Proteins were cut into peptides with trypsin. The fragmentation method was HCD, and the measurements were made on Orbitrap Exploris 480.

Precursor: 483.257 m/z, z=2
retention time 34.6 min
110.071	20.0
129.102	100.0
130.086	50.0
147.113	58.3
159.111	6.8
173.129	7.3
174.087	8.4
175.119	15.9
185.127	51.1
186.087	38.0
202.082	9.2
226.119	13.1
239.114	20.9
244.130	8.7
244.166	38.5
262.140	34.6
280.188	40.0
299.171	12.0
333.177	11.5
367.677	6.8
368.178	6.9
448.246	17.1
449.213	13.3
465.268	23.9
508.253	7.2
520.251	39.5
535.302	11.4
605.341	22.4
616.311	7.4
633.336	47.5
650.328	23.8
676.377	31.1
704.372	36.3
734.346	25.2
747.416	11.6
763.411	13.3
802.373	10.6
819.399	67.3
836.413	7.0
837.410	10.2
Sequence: RYEALADK (almost certain)
Mods: none
Elemental formula: C42H68N12O14
Monoisotopic mass: 964.4978 Da
Backbone bonds with an ion: 5 of 7
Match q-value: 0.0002
Observed mass: 964.499 Da
Termini: one end was not made by the enzyme
Order taken from the database: R1-E3
Annotated peaks: y1-H2O at 129.102, y1-NH3 at 130.086, y1 at 147.113, y2-H2O at 244.130, y2 at 262.140, y3 at 333.177, b3 at 449.213, b4 at 520.251, a5 at 605.341, b5-NH3 at 616.311, b5 at 633.336, a6 at 676.377, b6 at 704.372, b7-NH3 at 802.373, b7 at 819.399